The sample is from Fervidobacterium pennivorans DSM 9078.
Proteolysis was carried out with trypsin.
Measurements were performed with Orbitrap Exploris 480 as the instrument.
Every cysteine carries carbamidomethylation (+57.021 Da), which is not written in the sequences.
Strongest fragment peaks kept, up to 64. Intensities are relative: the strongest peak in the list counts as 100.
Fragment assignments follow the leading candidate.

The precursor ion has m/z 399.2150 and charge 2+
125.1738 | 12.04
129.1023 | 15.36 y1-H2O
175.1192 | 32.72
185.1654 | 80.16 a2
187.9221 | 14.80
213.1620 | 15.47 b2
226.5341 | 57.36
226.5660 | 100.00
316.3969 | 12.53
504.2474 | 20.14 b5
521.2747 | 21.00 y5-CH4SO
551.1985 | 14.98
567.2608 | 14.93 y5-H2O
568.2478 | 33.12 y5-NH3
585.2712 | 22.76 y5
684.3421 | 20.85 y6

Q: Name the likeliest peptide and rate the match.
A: LVSM[Oxidation]GFK
Confidence: confident

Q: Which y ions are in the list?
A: y5 and y6.

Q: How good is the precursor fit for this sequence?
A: The mass error is +0.2 ppm, as the calculated m/z is 399.2149.

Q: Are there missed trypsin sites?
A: No site was missed.